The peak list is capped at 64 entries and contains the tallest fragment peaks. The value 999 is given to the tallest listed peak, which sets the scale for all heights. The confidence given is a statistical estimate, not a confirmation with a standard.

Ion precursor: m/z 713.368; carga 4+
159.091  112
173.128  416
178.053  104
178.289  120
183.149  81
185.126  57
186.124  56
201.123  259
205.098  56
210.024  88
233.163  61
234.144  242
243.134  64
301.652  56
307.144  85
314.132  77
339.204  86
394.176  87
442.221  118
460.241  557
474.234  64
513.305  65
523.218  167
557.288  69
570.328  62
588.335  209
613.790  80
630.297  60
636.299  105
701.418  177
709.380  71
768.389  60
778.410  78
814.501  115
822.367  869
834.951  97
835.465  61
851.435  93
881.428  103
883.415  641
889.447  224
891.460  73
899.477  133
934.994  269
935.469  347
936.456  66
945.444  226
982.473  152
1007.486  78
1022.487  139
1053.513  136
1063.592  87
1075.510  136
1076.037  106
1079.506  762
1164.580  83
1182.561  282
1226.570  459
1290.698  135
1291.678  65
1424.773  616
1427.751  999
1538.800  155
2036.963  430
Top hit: (+57.02)-KPLQEDDVAEIQHAEEFLIKPESK
Estimated probability: 55%
Lower-ranked matches: K(+57.02)PLQEDDVAEIQHAEEFLIKPESK (20%); KPLQE(+57.02)DDVAEIQHAEEFLIKPESK (5%)
These differ only in where the modification sits.
Species: Mus musculus
Observed mass: 2849.443 Da
Labelled peaks for the first candidate: 186.124: b(1), 234.144: y(2), 243.134: internal EI, 314.132: internal PES, 339.204: internal PLQ, 460.241: y(4), 570.328: y(5)-H2O, 588.335: y(5), 701.418: y(6), 768.389: b(6), 778.410: y(13) 2+, 814.501: y(7), 834.951: y(14) 2+, 883.415: b(7), 899.477: y(15) 2+, 934.994: y(16) 2+, 936.456: b(16)-H2O 2+, 945.444: b(16) 2+, 982.473: b(8), 1053.513: b(9), 1075.510: b(18) 2+, 1182.561: b(10), 1290.698: y(11), 1427.751: y(12), 1538.800: y(13)-NH3, 2036.963: b(17)

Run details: This one is from Mus musculus. Experimental condition: strain: EGFP-SSC cell line; material: spermatogonial stem cell lysate; treatment: H3K9me2 peptide bait; time: 48 h differentiation co-culture; extract: biotin-streptavidin peptide pull-down, on-bead digest. The proteins had been digested by trypsin. MS/MS acquired on Orbitrap Fusion Lumos. The peak lists were processed by MaxQuant, which moves fragments of known charge to their 1+ m/z.